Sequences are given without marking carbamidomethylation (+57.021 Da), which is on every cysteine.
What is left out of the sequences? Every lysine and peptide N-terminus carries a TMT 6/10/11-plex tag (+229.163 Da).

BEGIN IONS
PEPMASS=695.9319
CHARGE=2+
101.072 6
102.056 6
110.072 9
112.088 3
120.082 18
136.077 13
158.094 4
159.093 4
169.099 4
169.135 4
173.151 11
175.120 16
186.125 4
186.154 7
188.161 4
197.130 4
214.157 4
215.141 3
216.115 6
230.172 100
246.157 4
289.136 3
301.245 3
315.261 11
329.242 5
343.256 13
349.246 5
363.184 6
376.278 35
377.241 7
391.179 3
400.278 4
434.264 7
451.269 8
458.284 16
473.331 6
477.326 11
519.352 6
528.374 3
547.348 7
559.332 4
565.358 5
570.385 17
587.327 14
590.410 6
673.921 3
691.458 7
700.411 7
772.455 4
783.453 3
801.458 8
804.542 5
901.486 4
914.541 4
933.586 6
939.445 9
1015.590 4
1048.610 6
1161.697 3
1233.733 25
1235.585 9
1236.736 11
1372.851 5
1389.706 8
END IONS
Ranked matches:
1. LDELTLTK (99%)
Theoretical neutral mass: 1389.8485 Da
Bonds covered: 7 of 7
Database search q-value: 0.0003
Protein's organism: Homo sapiens
Neutral mass: 1389.849 Da
Cleavage: one end was not made by the enzyme
Fragment ions:
102.056	imm(E)
230.172	tag ion
315.261	a_1
343.256	b_1
376.278	y_1
458.284	b_2
477.326	y_2
559.332	a_3
587.327	b_3
590.410	y_3
691.458	y_4
700.411	b_4
783.453	b_5-H2O
801.458	b_5
804.542	y_5
914.541	b_6
933.586	y_6
1015.590	b_7
1048.610	y_7

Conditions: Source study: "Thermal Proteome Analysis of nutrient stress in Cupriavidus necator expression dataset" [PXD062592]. Organism(s): Cupriavidus necator H16. Sample details: strain: H16; material: cells. Peptides were produced with trypsin as the protease. The mass spectrometer used for acquisition was Q Exactive. Where isotope peaks gave a fragment's charge, it was converted to its singly charged m/z.